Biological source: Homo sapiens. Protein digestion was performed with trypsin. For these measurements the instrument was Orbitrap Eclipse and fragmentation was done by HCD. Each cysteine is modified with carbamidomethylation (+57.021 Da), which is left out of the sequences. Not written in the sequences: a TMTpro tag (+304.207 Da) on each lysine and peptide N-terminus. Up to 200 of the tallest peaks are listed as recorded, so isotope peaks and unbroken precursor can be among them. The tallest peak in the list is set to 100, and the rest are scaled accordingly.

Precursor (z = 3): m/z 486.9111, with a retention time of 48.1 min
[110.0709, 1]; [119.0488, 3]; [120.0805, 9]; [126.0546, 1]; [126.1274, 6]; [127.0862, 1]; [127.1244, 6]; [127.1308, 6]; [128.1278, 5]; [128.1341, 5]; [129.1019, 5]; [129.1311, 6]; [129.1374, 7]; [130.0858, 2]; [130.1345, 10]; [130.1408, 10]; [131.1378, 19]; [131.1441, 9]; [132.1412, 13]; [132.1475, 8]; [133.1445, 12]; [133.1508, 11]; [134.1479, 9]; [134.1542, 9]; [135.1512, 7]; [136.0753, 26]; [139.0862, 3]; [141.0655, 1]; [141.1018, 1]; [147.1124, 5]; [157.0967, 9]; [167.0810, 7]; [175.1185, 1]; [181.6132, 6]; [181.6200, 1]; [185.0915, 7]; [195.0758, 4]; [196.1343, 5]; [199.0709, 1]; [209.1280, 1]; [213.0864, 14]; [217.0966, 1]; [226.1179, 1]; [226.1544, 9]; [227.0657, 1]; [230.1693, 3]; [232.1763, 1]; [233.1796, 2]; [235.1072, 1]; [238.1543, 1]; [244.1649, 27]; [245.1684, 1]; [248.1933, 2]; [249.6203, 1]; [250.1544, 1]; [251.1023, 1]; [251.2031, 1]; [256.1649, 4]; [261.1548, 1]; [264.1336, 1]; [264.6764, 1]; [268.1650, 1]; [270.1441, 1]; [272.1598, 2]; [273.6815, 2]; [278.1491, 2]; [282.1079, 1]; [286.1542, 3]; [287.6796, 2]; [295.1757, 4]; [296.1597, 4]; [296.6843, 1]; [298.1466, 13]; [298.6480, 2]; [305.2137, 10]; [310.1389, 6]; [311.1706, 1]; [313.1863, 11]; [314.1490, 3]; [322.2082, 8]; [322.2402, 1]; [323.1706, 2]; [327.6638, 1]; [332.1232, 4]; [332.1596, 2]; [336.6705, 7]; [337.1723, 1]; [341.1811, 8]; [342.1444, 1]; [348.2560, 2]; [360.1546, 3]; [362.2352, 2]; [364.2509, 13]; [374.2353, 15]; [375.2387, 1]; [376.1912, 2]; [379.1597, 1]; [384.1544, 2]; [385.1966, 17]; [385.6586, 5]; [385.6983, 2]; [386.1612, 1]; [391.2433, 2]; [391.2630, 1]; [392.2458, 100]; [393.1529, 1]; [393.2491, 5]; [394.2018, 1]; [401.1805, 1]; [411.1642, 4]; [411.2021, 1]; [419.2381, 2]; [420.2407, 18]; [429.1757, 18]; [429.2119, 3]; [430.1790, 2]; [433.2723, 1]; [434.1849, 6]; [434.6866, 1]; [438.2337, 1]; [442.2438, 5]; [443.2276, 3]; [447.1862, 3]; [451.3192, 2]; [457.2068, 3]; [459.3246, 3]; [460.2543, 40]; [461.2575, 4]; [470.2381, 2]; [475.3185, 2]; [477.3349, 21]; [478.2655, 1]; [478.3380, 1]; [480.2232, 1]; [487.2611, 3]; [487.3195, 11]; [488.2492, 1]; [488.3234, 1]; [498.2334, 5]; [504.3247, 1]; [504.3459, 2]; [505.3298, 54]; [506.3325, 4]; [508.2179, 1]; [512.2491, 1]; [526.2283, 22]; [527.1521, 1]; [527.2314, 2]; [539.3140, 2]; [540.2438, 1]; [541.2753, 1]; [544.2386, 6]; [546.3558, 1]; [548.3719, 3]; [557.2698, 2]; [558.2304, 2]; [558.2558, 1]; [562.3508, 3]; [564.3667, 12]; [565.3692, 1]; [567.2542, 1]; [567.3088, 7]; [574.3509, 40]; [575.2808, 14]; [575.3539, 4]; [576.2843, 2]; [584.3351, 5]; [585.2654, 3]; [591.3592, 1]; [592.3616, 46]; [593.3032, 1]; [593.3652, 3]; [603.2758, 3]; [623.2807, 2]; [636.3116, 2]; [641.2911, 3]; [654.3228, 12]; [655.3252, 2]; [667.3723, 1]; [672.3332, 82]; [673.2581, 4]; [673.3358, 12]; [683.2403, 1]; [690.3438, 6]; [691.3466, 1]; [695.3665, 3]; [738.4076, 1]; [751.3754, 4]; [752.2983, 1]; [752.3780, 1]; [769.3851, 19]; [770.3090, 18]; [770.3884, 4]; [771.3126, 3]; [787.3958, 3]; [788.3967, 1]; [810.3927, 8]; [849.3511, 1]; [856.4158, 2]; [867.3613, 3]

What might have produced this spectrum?
SLS(+79.97)PCRAQR
Confidence: good, 90%

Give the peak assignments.
392.25: b1, 672.33: b3, 505.33: b2, 574.35: b3-H3PO4, 477.33: a2, 769.39: b4, 131.14: reporter, 132.14: reporter, 364.25: a1, 673.34: b3 isotope, 133.14: reporter, 654.32: b3-H2O, 133.15: reporter, 305.21: tag ion, 130.13: reporter, 130.14: reporter, 134.15: reporter, 131.14: reporter, 134.15: reporter, 132.15: reporter, 135.15: reporter, 129.14: reporter, 129.13: reporter, 127.12: reporter, 126.13: reporter, 127.13: reporter, 690.34: y5, 128.13: reporter, 128.13: reporter, 393.25: b1 isotope, 506.33: b2 isotope, 770.39: b4 isotope, 751.38: b4-H2O, 575.35: b3-H3PO4 isotope, 787.40: y6, 286.15: y2-NH3, 655.33: b3-H2O isotope, 856.42: y7-H3PO4, 394.20: y6^2, 752.38: b4-H2O isotope, 478.34: a2 isotope, 175.12: y1, 691.35: y5 isotope, 788.40: y6 isotope